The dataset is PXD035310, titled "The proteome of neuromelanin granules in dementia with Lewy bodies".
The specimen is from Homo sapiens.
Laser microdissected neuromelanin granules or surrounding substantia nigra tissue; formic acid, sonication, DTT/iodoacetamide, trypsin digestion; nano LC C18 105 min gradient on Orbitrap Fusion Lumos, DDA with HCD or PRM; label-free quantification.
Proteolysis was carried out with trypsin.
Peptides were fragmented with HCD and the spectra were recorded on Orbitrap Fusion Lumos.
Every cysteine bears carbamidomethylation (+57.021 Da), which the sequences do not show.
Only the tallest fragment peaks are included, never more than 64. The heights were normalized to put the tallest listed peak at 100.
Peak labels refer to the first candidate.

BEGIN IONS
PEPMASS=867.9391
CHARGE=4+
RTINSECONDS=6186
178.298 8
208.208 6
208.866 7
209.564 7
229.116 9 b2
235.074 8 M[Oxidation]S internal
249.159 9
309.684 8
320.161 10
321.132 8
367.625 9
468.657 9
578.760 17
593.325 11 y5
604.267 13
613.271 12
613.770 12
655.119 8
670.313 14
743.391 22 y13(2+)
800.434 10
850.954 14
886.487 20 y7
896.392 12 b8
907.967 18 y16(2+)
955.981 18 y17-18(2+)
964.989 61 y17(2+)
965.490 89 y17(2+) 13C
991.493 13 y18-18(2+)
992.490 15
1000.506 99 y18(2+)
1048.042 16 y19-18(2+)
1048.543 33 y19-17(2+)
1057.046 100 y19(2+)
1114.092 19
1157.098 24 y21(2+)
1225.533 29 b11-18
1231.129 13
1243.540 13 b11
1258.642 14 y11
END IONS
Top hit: LDTNTSTYLM[Oxidation]SLLANDTLNIVASDHRPFTTK, probability 90%
PTMs: oxidation on M10
Explained intensity: 72%
Cleavages seen: 12 of 30
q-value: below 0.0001
Protein: Dihydropyrimidinase-related protein 5 (DPYSL5, Q9BPU6)
Residues: 302-332
Measured neutral mass: 3467.727 Da